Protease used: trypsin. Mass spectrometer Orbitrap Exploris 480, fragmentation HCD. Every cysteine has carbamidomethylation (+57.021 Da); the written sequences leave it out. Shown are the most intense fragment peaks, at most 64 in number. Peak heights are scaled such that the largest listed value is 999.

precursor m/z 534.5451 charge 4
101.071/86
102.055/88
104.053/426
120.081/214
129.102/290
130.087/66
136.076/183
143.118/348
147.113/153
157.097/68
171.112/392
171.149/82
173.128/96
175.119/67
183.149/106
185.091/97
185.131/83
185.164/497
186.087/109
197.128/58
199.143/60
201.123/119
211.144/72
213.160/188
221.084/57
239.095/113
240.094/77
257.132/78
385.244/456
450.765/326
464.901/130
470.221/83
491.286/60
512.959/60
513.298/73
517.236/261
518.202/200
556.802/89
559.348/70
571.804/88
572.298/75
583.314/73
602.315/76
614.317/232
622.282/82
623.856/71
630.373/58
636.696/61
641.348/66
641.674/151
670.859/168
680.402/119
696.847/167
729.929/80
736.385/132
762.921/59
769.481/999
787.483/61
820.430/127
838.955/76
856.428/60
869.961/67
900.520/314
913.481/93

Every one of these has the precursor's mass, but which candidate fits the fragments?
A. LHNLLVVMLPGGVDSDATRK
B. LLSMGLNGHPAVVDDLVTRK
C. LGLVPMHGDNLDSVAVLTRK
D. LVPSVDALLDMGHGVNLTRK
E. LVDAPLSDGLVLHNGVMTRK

Candidate D.

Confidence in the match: 0.99
Peaks accounted for: 104.053 is imm(M) | 129.102 is y1-H2O | 130.087 is y1-NH3 | 147.113 is y1 | 157.097 is int(GV) | 185.091 is int(PS) | 185.164 is a2 | 197.128 is int(VP) | 213.160 is b2 | 470.221 is int(PSVDA) | 491.286 is y9++ | 556.802 is y10++ | 614.317 is y11++ | 641.674 is y18+++ | 670.859 is y12++ | 762.921 is y14++ | 787.483 is y7 | 820.430 is y15++ | 869.961 is y16++ | 913.481 is y17++